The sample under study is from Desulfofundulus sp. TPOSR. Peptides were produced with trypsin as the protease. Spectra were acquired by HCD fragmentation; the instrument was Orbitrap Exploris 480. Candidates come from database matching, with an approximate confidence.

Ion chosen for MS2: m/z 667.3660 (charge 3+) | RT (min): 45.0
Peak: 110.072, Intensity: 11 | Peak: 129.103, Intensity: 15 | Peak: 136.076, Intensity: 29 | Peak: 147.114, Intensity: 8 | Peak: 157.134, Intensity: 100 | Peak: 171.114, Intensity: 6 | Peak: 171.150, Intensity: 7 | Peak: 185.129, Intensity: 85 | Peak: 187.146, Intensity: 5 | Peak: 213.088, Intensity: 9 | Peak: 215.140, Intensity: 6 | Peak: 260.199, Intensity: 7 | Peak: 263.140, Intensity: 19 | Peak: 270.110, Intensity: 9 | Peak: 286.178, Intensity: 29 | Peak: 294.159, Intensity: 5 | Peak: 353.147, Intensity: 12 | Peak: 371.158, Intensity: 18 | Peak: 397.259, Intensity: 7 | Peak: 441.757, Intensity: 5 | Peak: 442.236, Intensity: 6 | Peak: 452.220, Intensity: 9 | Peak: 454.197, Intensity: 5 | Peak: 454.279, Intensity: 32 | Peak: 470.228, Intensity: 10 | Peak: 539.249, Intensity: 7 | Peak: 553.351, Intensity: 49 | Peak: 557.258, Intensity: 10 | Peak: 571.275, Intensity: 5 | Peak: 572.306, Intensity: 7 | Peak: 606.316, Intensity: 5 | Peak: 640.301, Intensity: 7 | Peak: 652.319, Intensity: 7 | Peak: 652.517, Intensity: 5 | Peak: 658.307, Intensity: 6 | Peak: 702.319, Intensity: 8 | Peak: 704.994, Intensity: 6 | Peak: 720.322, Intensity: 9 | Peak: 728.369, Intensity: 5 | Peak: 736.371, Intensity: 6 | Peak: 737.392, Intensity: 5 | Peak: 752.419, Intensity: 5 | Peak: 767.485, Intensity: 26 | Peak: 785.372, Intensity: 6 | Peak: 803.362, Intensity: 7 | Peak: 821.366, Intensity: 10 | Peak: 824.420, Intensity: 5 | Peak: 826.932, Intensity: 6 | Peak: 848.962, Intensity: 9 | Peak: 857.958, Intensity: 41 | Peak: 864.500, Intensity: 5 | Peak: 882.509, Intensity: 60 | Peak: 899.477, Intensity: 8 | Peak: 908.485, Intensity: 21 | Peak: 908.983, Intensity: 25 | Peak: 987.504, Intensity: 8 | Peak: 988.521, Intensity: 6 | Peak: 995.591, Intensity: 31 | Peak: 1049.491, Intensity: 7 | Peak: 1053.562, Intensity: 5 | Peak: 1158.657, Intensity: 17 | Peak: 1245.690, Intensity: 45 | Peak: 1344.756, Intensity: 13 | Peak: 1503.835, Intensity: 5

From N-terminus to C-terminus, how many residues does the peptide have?
Its length is 19 residues.

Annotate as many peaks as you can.
147.114	y1
260.199	y2
397.259	y3
454.279	y4
553.351	y5
767.485	y7
882.509	y8
441.757	y8^2
995.591	y9
1158.657	y10
1245.690	y11
1344.756	y12
857.958	y16^2
572.306	y16^3
908.485	y17^2
185.129	b2
286.178	b3
129.103	y1-H2O
864.500	y8-H2O
848.962	y16-H2O^2
899.477	y17-H2O^2
737.392	b8-H2O
824.420	b9-H2O
157.134	a2
187.146	int(IT-CO)
213.088	int(PD)
215.140	int(IT)
270.110	int(PDG)
294.159	int(VGH)
371.158	int(TPDG)
470.228	int(PDGTV)
557.258	int(PDGTVS)
110.072	immonium H
136.076	immonium Y
908.983	y17^2+i

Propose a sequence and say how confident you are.
- AITPDGTVSYLDTIVGHLK [99%]